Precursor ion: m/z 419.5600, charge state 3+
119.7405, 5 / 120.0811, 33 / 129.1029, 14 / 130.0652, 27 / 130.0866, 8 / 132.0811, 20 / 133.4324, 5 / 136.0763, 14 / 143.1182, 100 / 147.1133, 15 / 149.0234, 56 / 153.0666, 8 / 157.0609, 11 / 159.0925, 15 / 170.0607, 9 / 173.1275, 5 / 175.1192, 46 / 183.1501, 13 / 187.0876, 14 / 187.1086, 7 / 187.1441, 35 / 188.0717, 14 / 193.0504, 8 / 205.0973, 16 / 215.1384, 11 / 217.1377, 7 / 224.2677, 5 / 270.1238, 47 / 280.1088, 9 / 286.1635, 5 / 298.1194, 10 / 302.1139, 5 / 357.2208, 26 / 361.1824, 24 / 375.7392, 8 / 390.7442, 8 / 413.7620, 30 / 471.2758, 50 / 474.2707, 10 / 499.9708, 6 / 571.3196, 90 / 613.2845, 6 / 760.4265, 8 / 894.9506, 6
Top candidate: EWDLK[Methyl]PIADR
Probability correct: 0.90
Molecular formula: C57H89N15O17; Theoretical neutral mass: 1255.6561 Da; Matched intensity: 35%; Bonds covered: 7 of 9; Protein match: Delta-1-pyrroline-5-carboxylate dehydrogenase, mitochondrial (ALDH4A1, P30038)
Assigned peaks:
Imm-W: 159.0925
y1: 175.1192
y5^2: 286.1635
b2-H2O: 298.1194
y6^2: 357.2208
y3: 361.1824
y7^2: 413.7620
y8^2: 471.2758
y4: 474.2707
y5: 571.3196

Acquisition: Organism: Homo sapiens. Digestion enzyme: trypsin. Fragmentation was carried out by HCD, with Orbitrap Exploris 480 as the instrument.